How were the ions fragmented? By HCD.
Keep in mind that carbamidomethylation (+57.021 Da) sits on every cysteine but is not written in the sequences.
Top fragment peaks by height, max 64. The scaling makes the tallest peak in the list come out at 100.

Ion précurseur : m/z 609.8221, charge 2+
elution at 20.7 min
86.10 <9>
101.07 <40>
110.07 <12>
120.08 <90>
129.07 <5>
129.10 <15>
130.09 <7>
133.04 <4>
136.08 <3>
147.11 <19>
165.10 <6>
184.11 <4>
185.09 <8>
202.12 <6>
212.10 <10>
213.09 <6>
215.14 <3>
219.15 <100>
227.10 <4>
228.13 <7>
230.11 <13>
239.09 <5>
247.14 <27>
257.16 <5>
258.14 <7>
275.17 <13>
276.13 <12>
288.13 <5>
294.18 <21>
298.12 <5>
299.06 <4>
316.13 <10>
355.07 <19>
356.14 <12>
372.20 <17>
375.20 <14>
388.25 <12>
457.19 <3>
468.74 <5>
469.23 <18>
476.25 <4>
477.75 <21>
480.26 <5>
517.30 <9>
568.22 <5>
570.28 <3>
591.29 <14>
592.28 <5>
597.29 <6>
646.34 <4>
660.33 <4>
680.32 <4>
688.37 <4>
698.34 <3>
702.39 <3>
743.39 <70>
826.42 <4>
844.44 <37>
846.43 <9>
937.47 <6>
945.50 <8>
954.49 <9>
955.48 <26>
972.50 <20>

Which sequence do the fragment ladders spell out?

The uncharged mass of the precursor at m/z 609.8221 (2+) is 1217.630 Da.

y ions, from the C-terminus, starting at water plus a proton (19.018):
y1 147.11: +128.09 = K
y2 275.17: +128.06 = Q
y3 388.25: +113.08 = L/I
y4 517.30: +129.05 = E
y5 646.34: +129.04 = E
y6 743.39: +97.05 = P
y7 844.44: +101.05 = T
y8 972.50: +128.06 = Q
Mass difference, last y ion to MH+: 246.14 = a gap (could be F + V, in either order)

b series, N-terminal end first, starting from the mass of a proton (1.007):
b2 247.14: +246.13 = a gap (could be F + V, in either order)
b3 375.20: +128.06 = Q
b4 476.25: +101.05 = T

Combined: <gap 246.13>QTPEELQK. These steps give only the mass of each gap. Mass does not tell L from I, so L stands for either.

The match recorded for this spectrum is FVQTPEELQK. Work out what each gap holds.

Gap 246.13 -> FV (246.137)
The peptide's calculated mass is 1217.629 Da.

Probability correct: 99%
Labelled peaks:
147.11  y1+
275.17  y2+
388.25  y3+
517.30  y4+
646.34  y5+
743.39  y6+
372.20  y6++
844.44  y7+
972.50  y8+
247.14  b2+
375.20  b3+
476.25  b4+
129.10  y1-H2O+
130.09  y1-NH3+
257.16  y2-H2O+
258.14  y2-NH3+
954.49  y8-H2O+
955.48  y8-NH3+
477.75  y8-H2O++
219.15  a2+
202.12  internal QT-CO
212.10  internal QT-H2O
227.10  internal PE
228.13  internal VQ
230.11  internal QT
356.14  internal PEE
457.19  internal TPEE
469.23  internal PEEL
597.29  internal PEELQ
86.10  Imm-L/I
101.07  Imm-Q
120.08  Imm-F